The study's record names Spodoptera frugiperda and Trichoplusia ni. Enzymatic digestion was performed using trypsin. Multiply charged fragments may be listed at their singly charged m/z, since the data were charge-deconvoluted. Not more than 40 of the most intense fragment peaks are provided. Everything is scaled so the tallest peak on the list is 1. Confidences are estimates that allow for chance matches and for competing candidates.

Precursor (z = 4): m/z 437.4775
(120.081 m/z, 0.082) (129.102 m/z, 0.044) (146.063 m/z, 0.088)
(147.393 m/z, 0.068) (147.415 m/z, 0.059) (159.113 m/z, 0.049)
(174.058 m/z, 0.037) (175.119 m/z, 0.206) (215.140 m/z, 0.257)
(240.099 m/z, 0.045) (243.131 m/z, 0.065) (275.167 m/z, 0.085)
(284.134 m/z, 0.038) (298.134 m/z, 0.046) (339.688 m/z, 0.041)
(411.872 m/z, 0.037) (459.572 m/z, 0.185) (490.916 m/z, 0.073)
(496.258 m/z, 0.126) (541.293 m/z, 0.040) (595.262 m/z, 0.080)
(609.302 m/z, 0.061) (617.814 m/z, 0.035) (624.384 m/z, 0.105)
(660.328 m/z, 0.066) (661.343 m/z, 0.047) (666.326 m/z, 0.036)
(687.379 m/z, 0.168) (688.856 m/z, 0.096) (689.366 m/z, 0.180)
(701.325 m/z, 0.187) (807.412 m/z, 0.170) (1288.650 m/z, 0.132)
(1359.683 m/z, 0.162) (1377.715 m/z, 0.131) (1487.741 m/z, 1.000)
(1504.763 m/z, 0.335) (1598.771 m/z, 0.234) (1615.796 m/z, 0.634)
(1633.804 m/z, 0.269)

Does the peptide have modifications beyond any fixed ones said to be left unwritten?
No, there is none to report.

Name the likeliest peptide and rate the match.
- LEQAAGVRDEEAFRR | 99%

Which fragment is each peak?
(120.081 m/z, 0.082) [imm. F] (129.102 m/z, 0.044) [unassigned] (146.063 m/z, 0.088) [unassigned]
(147.393 m/z, 0.068) [unassigned] (147.415 m/z, 0.059) [unassigned] (159.113 m/z, 0.049) [unassigned]
(174.058 m/z, 0.037) [unassigned] (175.119 m/z, 0.206) [y1] (215.140 m/z, 0.257) [a2]
(240.099 m/z, 0.045) [unassigned] (243.131 m/z, 0.065) [b2] (275.167 m/z, 0.085) [y4²⁺]
(284.134 m/z, 0.038) [unassigned] (298.134 m/z, 0.046) [unassigned] (339.688 m/z, 0.041) [y5²⁺]
(411.872 m/z, 0.037) [unassigned] (459.572 m/z, 0.185) [y12³⁺] (490.916 m/z, 0.073) [unassigned]
(496.258 m/z, 0.126) [unassigned] (541.293 m/z, 0.040) [unassigned] (595.262 m/z, 0.080) [unassigned]
(609.302 m/z, 0.061) [y10-NH3²⁺] (617.814 m/z, 0.035) [y10²⁺] (624.384 m/z, 0.105) [unassigned]
(660.328 m/z, 0.066) [unassigned] (661.343 m/z, 0.047) [y5-NH3] (666.326 m/z, 0.036) [unassigned]
(687.379 m/z, 0.168) [unassigned] (688.856 m/z, 0.096) [y12²⁺] (689.366 m/z, 0.180) [unassigned]
(701.325 m/z, 0.187) [unassigned] (807.412 m/z, 0.170) [y6] (1288.650 m/z, 0.132) [y11-NH3]
(1359.683 m/z, 0.162) [y12-NH3] (1377.715 m/z, 0.131) [unassigned] (1487.741 m/z, 1.000) [y13-NH3]
(1504.763 m/z, 0.335) [y13] (1598.771 m/z, 0.234) [unassigned] (1615.796 m/z, 0.634) [y14-H2O]
(1633.804 m/z, 0.269) [y14]